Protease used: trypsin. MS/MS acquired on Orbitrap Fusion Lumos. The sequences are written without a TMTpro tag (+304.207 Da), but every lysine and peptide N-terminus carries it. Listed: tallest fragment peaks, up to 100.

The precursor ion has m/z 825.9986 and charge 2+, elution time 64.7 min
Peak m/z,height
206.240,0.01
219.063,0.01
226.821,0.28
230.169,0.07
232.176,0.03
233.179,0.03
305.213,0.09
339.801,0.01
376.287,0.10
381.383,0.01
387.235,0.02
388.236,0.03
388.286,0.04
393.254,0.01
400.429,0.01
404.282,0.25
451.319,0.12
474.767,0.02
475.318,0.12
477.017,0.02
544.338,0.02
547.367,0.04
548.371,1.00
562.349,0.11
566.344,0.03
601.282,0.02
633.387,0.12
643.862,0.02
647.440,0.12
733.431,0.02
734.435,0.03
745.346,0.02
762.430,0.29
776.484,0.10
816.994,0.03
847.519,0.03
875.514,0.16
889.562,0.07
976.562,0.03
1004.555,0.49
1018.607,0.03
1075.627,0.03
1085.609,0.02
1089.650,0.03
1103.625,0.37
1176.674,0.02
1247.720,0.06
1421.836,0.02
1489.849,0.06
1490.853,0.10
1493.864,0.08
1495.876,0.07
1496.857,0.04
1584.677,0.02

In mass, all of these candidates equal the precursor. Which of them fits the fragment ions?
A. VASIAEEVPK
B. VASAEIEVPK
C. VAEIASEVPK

B; VASAEIEVPK.

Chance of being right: 99%
Fragment assignments: 305.213 (tag ion); 376.287 (a1+); 404.282 (b1+); 451.319 (y1+); 475.318 (b2+); 544.338 (b3-H2O+); 548.371 (y2+); 562.349 (b3+); 633.387 (b4+); 647.440 (y3+); 734.435 (a5+); 762.430 (b5+); 776.484 (y4+); 816.994 (prec-H2O++); 847.519 (a6+); 875.514 (b6+); 889.562 (y5+); 976.562 (a7+); 1004.555 (b7+); 1018.607 (y6+); 1075.627 (a8+); 1085.609 (b8-H2O+); 1089.650 (y7+); 1103.625 (b8+); 1176.674 (y8+); 1247.720 (y9+)